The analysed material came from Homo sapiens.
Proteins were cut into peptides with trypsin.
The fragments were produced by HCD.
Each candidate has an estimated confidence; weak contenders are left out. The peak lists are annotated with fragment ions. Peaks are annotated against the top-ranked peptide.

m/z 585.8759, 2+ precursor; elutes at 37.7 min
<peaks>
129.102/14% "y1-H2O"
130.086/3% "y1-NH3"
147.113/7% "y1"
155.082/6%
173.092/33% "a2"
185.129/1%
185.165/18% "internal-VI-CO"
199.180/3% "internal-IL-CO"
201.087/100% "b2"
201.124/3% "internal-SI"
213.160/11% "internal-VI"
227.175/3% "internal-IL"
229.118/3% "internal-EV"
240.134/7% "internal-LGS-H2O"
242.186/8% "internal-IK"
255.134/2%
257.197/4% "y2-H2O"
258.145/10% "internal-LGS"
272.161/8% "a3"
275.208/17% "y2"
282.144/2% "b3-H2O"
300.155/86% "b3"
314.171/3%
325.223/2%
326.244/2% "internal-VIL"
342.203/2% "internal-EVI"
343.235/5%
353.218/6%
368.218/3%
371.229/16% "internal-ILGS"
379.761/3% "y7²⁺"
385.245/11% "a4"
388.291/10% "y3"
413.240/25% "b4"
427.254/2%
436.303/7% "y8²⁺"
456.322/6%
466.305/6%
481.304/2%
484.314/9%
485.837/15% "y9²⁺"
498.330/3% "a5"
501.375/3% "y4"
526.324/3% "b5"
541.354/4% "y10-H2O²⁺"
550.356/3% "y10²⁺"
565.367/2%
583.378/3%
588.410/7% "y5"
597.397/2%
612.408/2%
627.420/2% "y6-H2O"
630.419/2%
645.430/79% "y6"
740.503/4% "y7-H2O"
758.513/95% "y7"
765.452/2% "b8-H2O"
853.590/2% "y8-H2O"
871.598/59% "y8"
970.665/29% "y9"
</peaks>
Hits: {"AEVILGSIIKK": "99%"}
Mods: none
Elemental formula: C54H99N13O15
Monoisotopic mass: 1169.7384 Da
Species: Homo sapiens
Residues whose order the peaks leave open: none